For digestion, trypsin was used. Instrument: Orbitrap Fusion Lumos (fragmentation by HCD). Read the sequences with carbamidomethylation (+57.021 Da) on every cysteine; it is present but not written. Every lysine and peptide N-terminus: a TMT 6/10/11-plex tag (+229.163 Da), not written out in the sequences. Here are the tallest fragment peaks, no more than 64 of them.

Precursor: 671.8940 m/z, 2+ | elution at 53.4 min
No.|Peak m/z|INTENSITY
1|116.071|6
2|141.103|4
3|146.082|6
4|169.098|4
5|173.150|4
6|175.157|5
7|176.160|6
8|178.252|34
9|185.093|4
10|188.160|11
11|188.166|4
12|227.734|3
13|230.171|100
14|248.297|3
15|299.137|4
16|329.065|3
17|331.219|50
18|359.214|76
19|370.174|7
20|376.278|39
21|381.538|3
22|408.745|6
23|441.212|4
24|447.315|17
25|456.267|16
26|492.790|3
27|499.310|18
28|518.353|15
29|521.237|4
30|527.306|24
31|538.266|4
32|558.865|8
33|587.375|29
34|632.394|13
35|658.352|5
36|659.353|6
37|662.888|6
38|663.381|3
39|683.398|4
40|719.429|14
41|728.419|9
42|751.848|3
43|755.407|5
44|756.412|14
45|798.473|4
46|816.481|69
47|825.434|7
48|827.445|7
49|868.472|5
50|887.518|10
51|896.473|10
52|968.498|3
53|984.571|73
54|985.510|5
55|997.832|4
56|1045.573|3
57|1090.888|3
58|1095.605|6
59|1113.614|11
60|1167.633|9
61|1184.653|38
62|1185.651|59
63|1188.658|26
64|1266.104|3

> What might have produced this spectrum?
EPAPSNAAK
Estimated probability: 99%
Competing matches: none in contention

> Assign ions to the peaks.
230.171 -> intact tag, 359.214 -> b1, 984.571 -> y8, 816.481 -> y6, 331.219 -> a1, 376.278 -> y1, 527.306 -> b3, 499.310 -> a3, 447.315 -> y2, 456.267 -> b2, 518.353 -> y3, 719.429 -> y5, 632.394 -> y4, 896.473 -> b7, 887.518 -> y7, 370.174 -> internal APSN, 825.434 -> b6, 662.888 -> p-H2O++, 408.745 -> y6++, 868.472 -> a7, 169.098 -> internal PA, 798.473 -> y6-H2O, 299.137 -> internal PSN, 141.103 -> internal PA-CO, 185.093 -> internal PS, 538.266 -> internal PAPSNA, 441.212 -> internal PSNAA, 492.790 -> y8++, 663.381 -> p-NH3++